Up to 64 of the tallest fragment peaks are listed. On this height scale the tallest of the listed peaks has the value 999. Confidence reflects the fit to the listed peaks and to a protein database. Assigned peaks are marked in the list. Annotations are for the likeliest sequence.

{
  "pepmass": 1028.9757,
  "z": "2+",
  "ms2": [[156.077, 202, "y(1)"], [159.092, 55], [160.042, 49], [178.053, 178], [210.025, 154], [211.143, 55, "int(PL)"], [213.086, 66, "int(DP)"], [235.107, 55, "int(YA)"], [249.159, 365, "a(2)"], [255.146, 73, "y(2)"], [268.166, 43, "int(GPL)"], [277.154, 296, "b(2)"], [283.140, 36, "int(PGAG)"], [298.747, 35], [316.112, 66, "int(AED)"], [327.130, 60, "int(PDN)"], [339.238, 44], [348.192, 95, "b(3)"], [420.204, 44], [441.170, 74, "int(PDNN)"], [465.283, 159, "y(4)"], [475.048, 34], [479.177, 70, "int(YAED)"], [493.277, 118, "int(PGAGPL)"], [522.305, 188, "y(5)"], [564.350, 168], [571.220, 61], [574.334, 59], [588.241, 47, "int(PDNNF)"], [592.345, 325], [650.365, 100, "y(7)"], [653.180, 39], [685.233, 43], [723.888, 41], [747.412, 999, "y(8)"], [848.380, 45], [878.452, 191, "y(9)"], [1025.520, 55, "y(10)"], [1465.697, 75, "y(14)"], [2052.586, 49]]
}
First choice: IYAEDPDNNFMPGAGPLVH (near certain, 99%)
Modifications: none
Elemental formula: C92H133N23O29S
Calculated mass: 2055.9360 Da
Error: +0.4 ppm
Share of listed intensity explained: 71%
Backbone bonds with an ion: 11 of 18
Protein match: Methylcrotonoyl-CoA carboxylase subunit alpha, mitochondrial (Mccc1, Q99MR8)
Taxon: Mus musculus
Residues the ladder does not order: I1-Y2, E4-D5, P6-N9, G13-A14, P16-L17

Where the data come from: Biological source: Mus musculus. Conditions of this sample: strain: C57BL/6J; material: testis; time: 8 weeks of age; extract: calmodulin immunoprecipitation eluate. Proteolysis was carried out with trypsin. Instrument used: Q Exactive HF. Processing: isotope clusters collapsed and converted to charge 1; other peaks left as measured.